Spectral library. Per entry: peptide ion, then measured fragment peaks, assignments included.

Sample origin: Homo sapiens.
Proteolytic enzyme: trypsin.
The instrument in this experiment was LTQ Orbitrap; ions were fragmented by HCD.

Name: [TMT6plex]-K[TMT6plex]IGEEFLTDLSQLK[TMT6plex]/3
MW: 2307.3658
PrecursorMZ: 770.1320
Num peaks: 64
110.071 654
120.081 641 F immonium
136.076 128
153.102 173
175.119 180
176.160 67
188.160 76
199.108 133
201.106 309
203.102 67
212.103 85
216.098 83
227.103 272
229.101 349
230.171 999 tag ion
248.181 315
301.208 90
343.255 66
358.144 289
371.762 73
376.277 552 y1
429.795 80
443.792 117 b4++
447.314 134
489.360 204 y2
494.317 187
502.971 164
508.314 551 b5++
563.299 119
567.851 229
581.848 416 b6++
586.335 88
587.427 74 b1
595.335 89
617.420 121 y3
624.395 79
627.448 67
636.850 109
638.391 187 b7++
645.858 158
693.395 76
702.396 114
704.452 260 y4
707.357 348
708.360 363
709.353 130
737.424 65 b9-H2O++
742.516 113
745.442 75
745.933 79
746.427 424 b9++
753.955 117
792.446 203
817.536 118 y5
820.442 523
821.445 563
932.565 90 y6
933.526 226
934.528 296
962.469 145
1015.619 104 b5
1033.610 99 y7
1162.694 64 b6
1382.748 62
Match confidence: 99%

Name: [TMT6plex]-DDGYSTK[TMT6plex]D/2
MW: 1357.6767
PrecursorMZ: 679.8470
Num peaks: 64
110.071 72
136.076 56 Y immonium
158.136 35
159.133 48
171.414 45
173.150 67
175.119 53
175.156 79
176.160 108
186.153 51
188.160 178
226.119 35
227.428 52
230.170 999 tag ion
248.181 77
273.213 122
310.139 53
341.145 51
345.197 322 b1
358.230 35
362.222 50
376.276 53
388.239 123
415.797 41
438.197 66
455.224 42
460.225 735 b2
469.205 35
491.303 194 y2
517.245 210 b3
566.257 65
592.352 131 y3
599.329 104
613.326 98 b7++
622.332 135
652.314 276
657.836 38
670.841 94 precursor-H2O++
739.346 85 a5
749.328 51 b5-H2O
767.342 203 b5
774.433 36
840.394 92 a6
850.377 72 b6-H2O
868.387 117 b6
881.457 51 y6-H2O
885.417 133
899.467 385 y6
996.484 60 y7-H2O
1014.497 145 y7
1040.513 37
1044.434 47
1050.508 36
1067.523 58
1068.520 109
1085.538 36
1086.528 88
1129.525 173
1157.542 39
1182.557 36
1183.547 122
1200.559 398
1201.558 686
1204.564 181
Match confidence: 99%